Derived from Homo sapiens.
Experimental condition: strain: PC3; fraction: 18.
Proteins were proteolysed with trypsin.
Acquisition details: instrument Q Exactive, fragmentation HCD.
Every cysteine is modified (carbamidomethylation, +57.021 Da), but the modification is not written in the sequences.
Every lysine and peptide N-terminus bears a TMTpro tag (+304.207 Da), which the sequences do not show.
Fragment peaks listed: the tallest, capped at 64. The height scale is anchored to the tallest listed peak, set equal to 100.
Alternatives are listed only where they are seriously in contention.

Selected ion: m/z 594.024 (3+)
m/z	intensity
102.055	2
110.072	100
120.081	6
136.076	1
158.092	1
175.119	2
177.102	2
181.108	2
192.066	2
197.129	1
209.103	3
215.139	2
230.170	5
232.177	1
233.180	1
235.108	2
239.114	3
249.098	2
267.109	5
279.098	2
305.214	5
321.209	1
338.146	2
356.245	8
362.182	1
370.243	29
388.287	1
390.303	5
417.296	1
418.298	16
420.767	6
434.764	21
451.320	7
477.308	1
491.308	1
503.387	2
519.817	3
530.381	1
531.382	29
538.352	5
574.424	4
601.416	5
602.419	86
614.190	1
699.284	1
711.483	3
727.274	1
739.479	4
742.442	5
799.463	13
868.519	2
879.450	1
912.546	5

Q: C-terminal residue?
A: Lysine, K.

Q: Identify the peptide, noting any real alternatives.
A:
- LLAHEIGFGSK: 99%

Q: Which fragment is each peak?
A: 451.320 y1 | 538.352 y2 | 742.442 y4 | 799.463 y5 | 912.546 y6 | 418.298 b1 | 531.382 b2 | 602.419 b3 | 739.479 b4 | 370.243 b4²⁺ | 868.519 b5 | 434.764 b5²⁺ | 491.308 b6²⁺ | 519.817 b7²⁺ | 390.303 a1 | 503.387 a2 | 574.424 a3 | 711.483 a4 | 181.108 int. AH-CO | 209.103 int. AH | 239.114 int. HE-CO | 249.098 int. HE-H2O | 267.109 int. HE | 338.146 int. AHE | 102.055 immonium E | 110.072 immonium H | 120.081 immonium F | 305.214 whole tag

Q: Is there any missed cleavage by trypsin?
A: Missed sites: 0.